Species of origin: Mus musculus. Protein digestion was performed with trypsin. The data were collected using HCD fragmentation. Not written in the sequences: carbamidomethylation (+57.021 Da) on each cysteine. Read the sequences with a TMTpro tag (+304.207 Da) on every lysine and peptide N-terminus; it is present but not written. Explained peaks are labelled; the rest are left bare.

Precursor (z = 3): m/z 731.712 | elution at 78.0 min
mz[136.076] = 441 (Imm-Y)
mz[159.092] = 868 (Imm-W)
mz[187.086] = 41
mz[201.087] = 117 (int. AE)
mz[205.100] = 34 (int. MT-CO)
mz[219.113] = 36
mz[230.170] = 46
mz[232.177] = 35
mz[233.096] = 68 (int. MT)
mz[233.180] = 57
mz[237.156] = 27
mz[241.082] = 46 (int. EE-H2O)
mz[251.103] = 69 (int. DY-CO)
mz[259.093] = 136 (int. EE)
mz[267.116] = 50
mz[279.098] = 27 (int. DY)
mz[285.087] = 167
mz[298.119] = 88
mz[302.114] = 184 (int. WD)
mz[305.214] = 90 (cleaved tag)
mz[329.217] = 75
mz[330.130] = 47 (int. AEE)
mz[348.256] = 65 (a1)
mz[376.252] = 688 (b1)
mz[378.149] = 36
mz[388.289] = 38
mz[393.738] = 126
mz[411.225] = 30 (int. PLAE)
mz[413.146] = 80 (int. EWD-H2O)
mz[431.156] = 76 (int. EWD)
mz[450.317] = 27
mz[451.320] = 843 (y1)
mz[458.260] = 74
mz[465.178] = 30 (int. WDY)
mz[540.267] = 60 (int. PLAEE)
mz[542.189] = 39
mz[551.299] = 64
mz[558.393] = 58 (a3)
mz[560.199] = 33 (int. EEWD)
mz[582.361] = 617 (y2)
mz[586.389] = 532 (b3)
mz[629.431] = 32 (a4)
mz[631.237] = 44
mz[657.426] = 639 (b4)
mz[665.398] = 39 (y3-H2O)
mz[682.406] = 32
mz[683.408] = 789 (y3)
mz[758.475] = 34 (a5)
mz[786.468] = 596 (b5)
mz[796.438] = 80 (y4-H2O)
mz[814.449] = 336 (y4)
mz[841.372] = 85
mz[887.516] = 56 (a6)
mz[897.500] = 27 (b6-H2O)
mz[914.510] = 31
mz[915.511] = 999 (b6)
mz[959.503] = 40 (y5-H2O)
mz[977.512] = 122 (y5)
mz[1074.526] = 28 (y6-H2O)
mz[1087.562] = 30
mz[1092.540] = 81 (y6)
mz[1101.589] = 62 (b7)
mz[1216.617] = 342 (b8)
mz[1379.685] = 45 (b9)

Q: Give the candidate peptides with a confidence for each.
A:
1) APLAEEWDYMTMK: 99%

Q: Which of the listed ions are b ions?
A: b1, b3, b4, b5, b6, b7, b8 and b9.

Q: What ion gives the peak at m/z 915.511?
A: The peak at m/z 915.511 is b6: the first 6 residues (APLAEE), charge 1+.